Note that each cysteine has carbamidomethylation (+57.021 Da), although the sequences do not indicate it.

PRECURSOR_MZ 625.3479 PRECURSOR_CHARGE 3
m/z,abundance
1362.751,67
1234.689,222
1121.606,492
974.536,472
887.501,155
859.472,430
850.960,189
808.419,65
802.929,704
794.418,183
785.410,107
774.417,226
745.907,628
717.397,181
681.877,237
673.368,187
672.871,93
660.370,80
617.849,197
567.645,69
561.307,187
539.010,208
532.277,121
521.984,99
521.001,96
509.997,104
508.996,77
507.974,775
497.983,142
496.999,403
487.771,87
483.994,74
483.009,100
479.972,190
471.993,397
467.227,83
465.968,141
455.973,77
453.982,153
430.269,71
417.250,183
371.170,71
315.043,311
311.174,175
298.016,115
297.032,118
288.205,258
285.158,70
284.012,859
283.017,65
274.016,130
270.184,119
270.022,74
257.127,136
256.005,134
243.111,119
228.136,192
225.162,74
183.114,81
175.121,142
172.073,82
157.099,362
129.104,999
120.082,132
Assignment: GVLNGAQLFSLNKDELR
How sure: near certain
PTMs: none; Theoretical neutral mass: 1873.0058 Da; Error: +8.6 ppm; Backbone bonds with an ion: 15 of 16; Species: Homo sapiens; Observed mass: 1873.022 Da
Assigned peaks: a2 (129.104), y14²⁺ (802.929), y13²⁺ (745.907), y9 (1121.606), y8 (974.536), y15²⁺ (859.472), b2 (157.099), y2 (288.205), y11²⁺ (681.877), y6 (774.417), y10 (1234.689), y10²⁺ (617.849), LN internal (228.136), y15-NH3²⁺ (850.960), y11-NH3²⁺ (673.368), y9²⁺ (561.307), y3 (417.250), y14-NH3²⁺ (794.418), y12²⁺ (717.397), y7 (887.501), y1 (175.121), GAQ internal (257.127), immonium F (120.082), y4 (532.277), b3 (270.184), NGA internal (243.111), b15-NH3²⁺ (785.410), y11-H2O²⁺ (672.871), y8²⁺ (487.771), NG internal (172.073), y5 (660.370), NGAQ internal (371.170), LNG internal (285.158), y11 (1362.751)

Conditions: The sample was taken from Homo sapiens. Fragmentation method: HCD.